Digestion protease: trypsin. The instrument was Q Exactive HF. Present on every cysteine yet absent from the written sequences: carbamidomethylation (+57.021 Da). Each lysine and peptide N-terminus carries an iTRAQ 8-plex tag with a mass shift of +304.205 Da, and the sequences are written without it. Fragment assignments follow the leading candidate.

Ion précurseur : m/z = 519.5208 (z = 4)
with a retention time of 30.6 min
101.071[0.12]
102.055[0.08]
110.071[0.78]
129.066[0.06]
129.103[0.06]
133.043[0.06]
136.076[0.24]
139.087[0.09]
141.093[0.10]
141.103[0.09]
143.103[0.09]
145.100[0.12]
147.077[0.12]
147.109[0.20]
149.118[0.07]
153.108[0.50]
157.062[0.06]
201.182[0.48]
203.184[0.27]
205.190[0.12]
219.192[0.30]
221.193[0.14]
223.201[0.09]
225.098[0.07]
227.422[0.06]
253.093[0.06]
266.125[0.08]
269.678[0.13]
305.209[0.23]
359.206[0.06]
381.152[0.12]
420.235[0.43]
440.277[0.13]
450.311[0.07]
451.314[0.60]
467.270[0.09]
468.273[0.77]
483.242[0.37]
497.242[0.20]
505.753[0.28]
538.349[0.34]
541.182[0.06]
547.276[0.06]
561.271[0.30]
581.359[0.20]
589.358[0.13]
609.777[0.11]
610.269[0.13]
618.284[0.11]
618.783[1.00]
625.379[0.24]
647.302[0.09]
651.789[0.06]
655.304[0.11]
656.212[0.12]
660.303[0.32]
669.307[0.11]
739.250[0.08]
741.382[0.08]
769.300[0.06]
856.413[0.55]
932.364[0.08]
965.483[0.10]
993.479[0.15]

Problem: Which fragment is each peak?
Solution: 451.314 [y1 +K] | 538.349 [y2 +S] | 269.678 [y2²⁺] | 625.379 [y3 +S] | 468.273 [b1 +Y] | 581.359 [b2 +I] | 741.382 [b3 +C] | 856.413 [b4 +D] | 993.479 [b5 +H] | 497.242 [b5²⁺] | 561.271 [b6²⁺ +Q] | 618.783 [b7²⁺ +D] | 669.307 [b8²⁺ +T] | 609.777 [b7-H2O²⁺] | 610.269 [b7-NH3²⁺] | 660.303 [b8-H2O²⁺] | 440.277 [a1] | 965.483 [a5] | 225.098 [internal DH-CO] | 253.093 [internal DH] | 266.125 [internal HQ] | 381.152 [internal DHQ] | 541.182 [internal CDHQ] | 101.071 [Imm-Q] | 110.071 [Imm-H] | 133.043 [Imm-C(cam)] | 136.076 [Imm-Y] | 305.209 [tag ion]

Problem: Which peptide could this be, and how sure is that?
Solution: YICDHQDTLSSK
Certainty: 99%

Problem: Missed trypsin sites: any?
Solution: Zero missed sites.

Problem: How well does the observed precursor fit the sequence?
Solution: The computed m/z is 519.5226; the error is therefore -3.5 ppm.

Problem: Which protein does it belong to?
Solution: Albumin (B3VHM9), residues 262 to 273 (shared; other genes: 1).

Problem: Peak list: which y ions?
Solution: y1, y2 and y3.